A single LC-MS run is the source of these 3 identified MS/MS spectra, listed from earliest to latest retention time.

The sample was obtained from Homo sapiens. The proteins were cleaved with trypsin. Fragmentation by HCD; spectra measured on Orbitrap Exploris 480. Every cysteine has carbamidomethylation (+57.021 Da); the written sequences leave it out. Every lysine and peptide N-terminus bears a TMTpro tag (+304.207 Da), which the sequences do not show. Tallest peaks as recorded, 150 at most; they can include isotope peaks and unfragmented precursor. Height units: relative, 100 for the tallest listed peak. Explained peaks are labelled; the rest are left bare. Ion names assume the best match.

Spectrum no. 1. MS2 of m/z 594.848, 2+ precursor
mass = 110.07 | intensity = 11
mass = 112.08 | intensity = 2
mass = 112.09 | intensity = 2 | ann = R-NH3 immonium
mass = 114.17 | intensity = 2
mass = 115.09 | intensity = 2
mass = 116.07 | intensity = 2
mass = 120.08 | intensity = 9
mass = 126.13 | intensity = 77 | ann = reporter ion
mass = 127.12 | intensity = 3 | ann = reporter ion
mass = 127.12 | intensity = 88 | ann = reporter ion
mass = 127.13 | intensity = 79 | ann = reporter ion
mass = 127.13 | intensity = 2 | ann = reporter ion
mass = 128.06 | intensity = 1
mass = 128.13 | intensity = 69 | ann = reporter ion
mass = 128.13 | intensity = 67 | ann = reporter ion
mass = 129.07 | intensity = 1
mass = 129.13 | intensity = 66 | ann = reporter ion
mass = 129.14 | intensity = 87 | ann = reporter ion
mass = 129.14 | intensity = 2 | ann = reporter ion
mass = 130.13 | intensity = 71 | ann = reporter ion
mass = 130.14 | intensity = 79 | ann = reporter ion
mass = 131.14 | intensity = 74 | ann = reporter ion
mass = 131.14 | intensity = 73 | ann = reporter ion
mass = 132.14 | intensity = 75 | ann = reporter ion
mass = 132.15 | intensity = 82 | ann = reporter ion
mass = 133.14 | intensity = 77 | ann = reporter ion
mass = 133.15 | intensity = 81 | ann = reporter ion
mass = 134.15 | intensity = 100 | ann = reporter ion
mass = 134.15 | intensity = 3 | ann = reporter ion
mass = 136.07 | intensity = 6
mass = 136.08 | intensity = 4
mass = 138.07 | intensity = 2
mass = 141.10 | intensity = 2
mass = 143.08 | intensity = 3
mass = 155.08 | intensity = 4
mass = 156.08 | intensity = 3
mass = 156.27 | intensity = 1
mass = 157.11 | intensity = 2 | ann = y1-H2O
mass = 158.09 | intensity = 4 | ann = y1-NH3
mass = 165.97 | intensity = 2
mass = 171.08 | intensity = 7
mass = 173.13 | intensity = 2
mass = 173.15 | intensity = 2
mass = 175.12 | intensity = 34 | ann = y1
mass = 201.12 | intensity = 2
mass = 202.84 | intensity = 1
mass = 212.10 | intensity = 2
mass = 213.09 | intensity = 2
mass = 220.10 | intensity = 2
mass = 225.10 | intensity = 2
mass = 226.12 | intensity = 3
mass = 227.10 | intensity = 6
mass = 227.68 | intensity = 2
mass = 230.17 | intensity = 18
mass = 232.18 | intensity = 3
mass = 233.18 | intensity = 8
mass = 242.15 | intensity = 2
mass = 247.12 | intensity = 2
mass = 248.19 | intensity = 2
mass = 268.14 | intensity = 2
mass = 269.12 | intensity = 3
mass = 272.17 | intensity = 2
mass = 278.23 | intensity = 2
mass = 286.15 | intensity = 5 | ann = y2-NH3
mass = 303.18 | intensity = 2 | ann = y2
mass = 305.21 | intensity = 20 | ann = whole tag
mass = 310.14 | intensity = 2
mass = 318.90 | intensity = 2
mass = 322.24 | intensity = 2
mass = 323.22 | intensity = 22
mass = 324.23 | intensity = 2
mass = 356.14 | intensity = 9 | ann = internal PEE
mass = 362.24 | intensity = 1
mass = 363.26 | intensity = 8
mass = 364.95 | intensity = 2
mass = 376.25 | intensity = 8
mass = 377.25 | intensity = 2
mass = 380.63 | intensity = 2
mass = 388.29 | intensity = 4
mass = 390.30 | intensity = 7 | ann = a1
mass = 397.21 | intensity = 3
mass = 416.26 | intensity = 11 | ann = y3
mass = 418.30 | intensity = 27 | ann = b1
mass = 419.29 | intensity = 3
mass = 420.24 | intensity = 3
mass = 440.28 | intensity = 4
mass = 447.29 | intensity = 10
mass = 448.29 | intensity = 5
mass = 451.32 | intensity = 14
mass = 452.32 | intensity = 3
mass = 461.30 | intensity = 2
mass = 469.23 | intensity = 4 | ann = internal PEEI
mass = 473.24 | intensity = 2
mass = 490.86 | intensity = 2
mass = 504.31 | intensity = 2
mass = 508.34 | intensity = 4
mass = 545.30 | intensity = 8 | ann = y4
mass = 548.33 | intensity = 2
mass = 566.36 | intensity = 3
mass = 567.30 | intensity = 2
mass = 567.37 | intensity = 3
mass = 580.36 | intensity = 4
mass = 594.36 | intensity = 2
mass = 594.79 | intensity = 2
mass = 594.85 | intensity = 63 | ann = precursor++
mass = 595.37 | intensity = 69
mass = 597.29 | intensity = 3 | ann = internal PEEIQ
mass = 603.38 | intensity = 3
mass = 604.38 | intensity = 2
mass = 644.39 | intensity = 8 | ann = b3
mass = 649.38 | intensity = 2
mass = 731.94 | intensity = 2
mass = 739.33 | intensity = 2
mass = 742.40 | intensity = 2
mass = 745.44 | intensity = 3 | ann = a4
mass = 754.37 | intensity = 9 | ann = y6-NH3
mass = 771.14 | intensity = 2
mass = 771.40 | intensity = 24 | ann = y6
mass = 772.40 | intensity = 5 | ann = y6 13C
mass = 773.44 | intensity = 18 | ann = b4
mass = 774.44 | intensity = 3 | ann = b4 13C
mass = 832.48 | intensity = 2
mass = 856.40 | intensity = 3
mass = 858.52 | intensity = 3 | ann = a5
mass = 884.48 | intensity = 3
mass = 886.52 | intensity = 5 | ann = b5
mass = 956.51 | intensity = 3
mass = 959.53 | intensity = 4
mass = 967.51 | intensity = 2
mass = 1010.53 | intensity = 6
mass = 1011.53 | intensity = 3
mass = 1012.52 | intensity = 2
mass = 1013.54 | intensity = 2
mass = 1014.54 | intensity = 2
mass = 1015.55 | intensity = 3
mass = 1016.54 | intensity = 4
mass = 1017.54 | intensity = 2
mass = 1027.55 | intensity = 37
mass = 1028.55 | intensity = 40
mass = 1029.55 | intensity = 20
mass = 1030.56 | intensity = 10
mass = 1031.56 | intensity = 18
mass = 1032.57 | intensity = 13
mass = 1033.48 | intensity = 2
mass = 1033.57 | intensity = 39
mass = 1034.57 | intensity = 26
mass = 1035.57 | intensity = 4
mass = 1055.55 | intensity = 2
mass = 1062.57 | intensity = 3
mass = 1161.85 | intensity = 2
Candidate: LPEEIQR
Certainty: 0.95
Calculated monoisotopic mass: 1187.6835 Da
Observed mass: 1187.681 Da

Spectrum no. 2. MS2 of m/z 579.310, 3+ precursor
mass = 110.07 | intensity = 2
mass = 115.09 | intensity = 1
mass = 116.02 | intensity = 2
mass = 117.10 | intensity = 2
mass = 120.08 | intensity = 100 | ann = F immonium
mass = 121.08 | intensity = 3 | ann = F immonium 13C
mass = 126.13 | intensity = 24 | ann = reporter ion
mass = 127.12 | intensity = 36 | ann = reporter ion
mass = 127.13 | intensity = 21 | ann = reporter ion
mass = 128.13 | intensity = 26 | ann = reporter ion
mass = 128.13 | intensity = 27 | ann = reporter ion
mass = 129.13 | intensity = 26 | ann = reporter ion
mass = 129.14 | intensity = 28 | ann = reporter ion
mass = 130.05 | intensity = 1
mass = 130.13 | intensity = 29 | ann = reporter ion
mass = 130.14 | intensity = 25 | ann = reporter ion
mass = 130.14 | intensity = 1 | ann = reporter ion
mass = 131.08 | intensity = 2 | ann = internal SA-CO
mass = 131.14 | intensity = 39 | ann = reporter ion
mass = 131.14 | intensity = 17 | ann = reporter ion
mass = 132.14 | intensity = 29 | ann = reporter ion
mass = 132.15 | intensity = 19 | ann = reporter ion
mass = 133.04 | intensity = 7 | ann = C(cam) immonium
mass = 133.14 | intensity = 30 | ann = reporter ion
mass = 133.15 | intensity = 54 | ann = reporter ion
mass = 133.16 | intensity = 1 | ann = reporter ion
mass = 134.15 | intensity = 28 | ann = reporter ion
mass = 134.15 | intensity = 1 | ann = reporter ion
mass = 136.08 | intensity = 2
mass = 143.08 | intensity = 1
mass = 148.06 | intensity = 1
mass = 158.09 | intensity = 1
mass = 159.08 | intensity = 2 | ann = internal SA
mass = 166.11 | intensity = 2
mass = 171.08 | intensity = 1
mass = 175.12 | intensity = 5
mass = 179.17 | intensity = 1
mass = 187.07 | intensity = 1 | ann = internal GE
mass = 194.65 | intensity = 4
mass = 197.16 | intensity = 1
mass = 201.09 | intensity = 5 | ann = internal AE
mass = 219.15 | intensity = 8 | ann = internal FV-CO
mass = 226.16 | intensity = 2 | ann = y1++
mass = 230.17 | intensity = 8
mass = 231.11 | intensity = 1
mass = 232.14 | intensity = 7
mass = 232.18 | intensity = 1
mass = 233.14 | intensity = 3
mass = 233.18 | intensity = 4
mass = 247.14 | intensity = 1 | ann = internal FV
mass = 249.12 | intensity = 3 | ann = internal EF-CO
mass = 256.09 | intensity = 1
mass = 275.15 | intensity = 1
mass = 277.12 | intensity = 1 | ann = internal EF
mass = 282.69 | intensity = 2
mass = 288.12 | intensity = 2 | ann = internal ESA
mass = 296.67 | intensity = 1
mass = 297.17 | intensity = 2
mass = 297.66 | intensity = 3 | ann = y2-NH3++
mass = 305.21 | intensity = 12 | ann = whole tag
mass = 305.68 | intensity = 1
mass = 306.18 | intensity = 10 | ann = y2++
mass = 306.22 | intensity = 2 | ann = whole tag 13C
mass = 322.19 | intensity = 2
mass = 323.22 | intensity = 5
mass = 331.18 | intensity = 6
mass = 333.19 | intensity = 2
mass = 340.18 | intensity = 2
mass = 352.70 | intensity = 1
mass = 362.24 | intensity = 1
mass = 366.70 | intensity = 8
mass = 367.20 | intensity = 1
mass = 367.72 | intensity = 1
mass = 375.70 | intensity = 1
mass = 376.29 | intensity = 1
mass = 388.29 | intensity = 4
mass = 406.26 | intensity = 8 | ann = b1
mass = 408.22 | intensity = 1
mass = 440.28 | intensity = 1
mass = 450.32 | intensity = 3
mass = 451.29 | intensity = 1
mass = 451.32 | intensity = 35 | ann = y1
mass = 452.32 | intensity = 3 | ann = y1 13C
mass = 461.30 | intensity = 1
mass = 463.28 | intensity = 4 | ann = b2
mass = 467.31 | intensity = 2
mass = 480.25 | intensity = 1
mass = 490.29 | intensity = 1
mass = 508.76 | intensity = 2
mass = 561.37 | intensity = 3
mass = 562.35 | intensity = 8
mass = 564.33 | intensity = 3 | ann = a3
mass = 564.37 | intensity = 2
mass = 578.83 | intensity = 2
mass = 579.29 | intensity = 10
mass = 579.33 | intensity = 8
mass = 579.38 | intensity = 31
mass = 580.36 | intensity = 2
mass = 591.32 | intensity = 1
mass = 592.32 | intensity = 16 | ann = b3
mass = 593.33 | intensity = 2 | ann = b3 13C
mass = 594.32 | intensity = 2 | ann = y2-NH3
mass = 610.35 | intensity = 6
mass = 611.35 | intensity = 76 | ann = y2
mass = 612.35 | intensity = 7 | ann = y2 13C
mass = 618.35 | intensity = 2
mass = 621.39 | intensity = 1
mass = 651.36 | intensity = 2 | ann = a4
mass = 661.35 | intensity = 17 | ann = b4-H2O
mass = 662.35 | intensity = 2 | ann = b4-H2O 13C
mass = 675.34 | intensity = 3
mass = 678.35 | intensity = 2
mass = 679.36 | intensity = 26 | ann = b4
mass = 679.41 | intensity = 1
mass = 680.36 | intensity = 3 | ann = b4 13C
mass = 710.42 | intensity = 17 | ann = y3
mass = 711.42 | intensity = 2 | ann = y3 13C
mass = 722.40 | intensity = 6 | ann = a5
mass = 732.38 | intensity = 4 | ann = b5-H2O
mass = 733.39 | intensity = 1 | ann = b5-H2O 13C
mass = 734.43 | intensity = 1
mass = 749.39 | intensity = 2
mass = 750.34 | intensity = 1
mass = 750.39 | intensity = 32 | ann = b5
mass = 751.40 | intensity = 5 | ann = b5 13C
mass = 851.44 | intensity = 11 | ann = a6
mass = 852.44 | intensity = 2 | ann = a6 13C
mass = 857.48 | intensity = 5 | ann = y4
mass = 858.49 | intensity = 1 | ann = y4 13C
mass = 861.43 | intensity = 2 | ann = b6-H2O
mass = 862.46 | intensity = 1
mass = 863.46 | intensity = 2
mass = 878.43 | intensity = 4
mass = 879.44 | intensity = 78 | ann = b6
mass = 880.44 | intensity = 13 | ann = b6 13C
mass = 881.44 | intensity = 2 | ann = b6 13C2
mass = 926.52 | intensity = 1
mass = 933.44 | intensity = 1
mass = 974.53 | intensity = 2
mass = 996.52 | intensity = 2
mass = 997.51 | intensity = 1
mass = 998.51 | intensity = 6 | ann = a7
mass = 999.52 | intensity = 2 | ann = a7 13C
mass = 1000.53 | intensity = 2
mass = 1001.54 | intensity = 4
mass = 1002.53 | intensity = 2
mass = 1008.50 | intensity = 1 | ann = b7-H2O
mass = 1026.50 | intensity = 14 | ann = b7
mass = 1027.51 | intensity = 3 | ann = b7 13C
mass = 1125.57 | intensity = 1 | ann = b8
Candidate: TGESAEFVCK
Certainty: 0.99
Calculated monoisotopic mass: 1734.9108 Da
Observed mass: 1734.908 Da

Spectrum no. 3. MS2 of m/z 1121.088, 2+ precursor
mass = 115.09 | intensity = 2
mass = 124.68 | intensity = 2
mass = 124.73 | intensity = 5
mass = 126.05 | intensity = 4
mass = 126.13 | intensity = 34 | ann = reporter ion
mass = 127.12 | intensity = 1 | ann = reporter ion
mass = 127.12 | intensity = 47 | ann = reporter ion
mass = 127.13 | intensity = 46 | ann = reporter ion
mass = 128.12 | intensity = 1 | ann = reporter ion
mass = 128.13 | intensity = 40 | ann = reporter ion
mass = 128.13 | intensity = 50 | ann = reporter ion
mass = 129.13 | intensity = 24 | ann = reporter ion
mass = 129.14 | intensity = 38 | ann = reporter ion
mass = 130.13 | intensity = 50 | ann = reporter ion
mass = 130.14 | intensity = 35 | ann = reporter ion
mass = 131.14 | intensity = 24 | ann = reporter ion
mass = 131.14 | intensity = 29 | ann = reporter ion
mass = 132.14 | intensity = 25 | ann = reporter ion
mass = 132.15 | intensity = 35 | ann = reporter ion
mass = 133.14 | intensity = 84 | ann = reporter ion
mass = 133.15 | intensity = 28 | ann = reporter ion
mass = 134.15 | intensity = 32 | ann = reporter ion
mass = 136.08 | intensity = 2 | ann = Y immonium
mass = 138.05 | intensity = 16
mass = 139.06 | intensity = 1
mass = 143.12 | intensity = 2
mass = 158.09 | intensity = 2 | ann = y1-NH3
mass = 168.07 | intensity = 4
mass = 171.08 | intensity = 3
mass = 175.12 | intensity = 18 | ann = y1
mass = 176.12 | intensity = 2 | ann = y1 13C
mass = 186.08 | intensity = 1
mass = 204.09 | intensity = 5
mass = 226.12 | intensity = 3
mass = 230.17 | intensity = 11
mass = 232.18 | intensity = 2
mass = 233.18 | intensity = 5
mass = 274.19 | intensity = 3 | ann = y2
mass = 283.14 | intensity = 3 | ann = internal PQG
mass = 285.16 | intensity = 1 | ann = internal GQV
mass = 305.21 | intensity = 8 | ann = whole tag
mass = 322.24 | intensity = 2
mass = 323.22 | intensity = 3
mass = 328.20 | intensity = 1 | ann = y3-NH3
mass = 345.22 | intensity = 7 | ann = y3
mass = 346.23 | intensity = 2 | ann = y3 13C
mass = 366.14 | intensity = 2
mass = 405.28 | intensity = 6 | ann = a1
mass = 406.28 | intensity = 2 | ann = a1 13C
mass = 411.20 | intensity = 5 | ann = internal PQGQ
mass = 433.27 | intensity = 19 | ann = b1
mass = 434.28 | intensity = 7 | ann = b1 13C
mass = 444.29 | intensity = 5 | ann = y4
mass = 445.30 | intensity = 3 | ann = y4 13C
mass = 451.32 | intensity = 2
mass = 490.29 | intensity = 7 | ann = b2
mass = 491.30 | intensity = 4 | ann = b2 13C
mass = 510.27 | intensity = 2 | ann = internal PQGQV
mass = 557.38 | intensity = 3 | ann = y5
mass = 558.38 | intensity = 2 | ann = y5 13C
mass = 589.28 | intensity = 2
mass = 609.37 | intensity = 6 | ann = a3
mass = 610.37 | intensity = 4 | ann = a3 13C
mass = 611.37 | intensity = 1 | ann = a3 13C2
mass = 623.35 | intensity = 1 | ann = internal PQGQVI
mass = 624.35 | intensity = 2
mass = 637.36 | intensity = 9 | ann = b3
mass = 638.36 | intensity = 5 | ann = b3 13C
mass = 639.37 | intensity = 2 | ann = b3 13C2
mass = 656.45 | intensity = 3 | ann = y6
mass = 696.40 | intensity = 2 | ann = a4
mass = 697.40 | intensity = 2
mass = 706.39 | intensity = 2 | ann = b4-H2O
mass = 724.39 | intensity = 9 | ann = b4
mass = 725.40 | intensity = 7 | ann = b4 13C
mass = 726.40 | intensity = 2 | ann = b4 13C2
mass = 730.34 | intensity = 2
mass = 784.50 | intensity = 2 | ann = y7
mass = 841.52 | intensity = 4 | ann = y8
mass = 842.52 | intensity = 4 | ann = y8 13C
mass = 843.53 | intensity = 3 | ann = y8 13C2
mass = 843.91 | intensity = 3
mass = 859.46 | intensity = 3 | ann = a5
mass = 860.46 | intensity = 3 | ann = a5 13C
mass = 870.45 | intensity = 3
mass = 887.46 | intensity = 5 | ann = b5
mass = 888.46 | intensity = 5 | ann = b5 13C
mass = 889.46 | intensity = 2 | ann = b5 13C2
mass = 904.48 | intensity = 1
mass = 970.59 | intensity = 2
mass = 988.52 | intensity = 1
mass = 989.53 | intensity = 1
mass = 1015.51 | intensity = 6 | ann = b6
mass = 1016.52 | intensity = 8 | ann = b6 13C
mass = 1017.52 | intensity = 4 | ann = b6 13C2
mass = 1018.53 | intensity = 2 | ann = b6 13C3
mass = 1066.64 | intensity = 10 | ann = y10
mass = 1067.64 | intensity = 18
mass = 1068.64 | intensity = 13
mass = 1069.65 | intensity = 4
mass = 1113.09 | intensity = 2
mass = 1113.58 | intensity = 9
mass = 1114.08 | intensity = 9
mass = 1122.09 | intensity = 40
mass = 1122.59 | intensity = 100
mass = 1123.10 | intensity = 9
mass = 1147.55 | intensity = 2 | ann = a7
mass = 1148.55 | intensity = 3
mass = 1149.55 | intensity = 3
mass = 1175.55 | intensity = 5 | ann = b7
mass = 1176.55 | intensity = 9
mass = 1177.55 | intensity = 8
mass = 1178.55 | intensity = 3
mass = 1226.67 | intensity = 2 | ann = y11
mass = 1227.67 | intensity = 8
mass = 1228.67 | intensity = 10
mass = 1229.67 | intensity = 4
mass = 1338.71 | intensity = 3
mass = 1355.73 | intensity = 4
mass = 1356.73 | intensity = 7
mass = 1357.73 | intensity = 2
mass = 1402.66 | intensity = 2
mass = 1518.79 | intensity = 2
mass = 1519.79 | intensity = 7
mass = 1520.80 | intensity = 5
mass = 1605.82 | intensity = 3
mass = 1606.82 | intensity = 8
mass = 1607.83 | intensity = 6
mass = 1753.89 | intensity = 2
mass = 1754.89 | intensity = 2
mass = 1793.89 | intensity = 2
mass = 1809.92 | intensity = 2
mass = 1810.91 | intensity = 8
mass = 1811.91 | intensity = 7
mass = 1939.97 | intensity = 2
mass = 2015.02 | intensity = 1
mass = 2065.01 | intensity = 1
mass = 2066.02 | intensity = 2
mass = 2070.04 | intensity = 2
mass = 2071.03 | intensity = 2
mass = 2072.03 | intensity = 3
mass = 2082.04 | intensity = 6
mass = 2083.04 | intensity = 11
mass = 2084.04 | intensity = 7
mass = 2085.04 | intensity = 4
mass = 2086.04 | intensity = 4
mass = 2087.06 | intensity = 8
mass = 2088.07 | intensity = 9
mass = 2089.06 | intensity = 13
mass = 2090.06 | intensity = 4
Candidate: QGFSYQCPQGQVIVAVR
Certainty: 0.99
Calculated monoisotopic mass: 2240.1697 Da
Observed mass: 2240.161 Da